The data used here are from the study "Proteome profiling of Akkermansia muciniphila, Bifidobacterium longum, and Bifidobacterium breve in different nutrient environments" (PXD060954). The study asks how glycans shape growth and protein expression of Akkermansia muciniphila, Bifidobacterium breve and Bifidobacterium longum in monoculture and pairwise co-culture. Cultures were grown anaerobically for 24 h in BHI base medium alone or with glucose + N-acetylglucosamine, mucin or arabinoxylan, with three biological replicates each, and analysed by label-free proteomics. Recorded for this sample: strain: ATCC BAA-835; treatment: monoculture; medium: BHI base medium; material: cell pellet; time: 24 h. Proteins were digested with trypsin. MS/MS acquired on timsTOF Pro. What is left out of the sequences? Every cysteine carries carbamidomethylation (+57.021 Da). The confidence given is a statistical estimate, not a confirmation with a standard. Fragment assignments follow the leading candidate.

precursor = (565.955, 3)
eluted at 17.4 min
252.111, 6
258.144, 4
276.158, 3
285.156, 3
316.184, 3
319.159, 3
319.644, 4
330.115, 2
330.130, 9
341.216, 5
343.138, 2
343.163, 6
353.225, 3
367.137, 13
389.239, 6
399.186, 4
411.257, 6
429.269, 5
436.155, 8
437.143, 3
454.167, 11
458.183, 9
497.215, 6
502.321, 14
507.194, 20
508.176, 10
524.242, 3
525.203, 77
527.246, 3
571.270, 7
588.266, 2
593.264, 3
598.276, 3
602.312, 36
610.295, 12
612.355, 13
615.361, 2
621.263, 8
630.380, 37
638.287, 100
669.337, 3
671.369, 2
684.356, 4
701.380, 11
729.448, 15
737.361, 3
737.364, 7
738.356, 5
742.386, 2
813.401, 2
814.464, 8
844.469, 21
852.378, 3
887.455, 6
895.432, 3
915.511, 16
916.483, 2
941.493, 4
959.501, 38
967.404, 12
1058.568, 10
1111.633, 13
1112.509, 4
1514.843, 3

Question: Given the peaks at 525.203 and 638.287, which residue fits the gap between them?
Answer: The gap is 113.084, which matches leucine or isoleucine (L/I), residue mass 113.084.

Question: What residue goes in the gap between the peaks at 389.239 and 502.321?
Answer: Delta = 113.082; match: leucine or isoleucine (L/I) (residue mass 113.084).

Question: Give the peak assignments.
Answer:
276.158 → y2
389.239 → y3
502.321 → y4
630.380 → y5
729.448 → y6
844.469 → y7
959.501 → y8
1058.568 → y9
252.111 → b2
367.137 → b3
454.167 → b4
525.203 → b5
638.287 → b6
319.644 → b6 2+
737.361 → b7
852.378 → b8
967.404 → b9
258.144 → y2-H2O
941.493 → y8-H2O
436.155 → b4-H2O
437.143 → b4-NH3
507.194 → b5-H2O
508.176 → b5-NH3
621.263 → b6-NH3
610.295 → a6
330.130 → internal VDD
341.216 → internal VQI
343.163 → internal DVQ
458.183 → internal DDVQ

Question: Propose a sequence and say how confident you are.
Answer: NHDSAIVDDVQILEK, confident

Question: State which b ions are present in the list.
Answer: b2, b3, b4, b5, b6, b7, b8 and b9.